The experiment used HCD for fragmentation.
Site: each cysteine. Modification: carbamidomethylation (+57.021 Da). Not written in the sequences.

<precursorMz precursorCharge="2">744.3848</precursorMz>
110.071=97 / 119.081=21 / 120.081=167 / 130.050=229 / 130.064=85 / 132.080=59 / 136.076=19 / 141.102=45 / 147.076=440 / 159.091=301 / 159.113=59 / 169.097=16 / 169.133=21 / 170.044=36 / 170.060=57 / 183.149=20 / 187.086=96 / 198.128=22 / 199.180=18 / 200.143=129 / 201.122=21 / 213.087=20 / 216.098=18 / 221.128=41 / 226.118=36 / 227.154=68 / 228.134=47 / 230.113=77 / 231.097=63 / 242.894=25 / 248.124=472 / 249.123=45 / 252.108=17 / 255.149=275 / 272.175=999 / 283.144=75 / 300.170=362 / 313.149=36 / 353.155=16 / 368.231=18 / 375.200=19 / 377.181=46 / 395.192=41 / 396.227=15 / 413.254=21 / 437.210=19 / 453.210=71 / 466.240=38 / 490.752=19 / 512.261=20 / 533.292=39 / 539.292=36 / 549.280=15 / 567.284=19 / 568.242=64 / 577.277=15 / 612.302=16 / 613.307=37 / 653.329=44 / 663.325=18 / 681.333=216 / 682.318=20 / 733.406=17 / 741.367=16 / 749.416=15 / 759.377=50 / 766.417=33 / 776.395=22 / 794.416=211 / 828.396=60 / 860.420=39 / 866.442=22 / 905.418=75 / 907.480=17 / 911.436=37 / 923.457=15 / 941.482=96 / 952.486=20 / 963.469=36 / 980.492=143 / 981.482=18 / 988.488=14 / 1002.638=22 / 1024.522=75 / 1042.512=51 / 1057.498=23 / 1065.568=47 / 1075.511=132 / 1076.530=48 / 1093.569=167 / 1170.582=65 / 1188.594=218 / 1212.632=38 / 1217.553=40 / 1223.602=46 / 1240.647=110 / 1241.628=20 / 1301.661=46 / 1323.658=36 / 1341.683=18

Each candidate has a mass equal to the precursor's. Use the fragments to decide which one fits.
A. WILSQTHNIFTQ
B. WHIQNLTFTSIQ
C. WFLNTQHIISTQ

Answer: A
In terms of matched b and y ions, the counts are 17 for A, 3 for B and 5 for C.

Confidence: near certain, 99%
Fragment assignments: y1 +Q = 147.08, y2 +T = 248.12, y3 +F = 395.19, y6 +HNI = 759.38, y7 +T = 860.42, y8 +Q = 988.49, y9 +S = 1075.51, y10 +L = 1188.59, y11 +I = 1301.66, b2 +WI = 300.17, b3 +L = 413.25, b7 = 866.44, b8 +N = 980.49, b8^2+ = 490.75, b9 +I = 1093.57, b10 +F = 1240.65, b11 +T = 1341.68, y1-NH3 = 130.05, y2-H2O = 230.11, y2-NH3 = 231.10, y3-H2O = 377.18, y6-H2O = 741.37, y9-H2O = 1057.50, y10-H2O = 1170.58, b8-NH3 = 963.47, b10-NH3 = 1223.60, b10-NH3^2+ = 612.30, a2 = 272.18, internal LS = 201.12, internal SQ = 216.10, internal FT-CO = 221.13, internal NI = 228.13, internal FT = 249.12, internal HN = 252.11, internal THN = 353.16, internal NIF = 375.20, internal THNI = 466.24, internal HNIF = 512.26, imm H = 110.07, imm F = 120.08, imm W = 159.09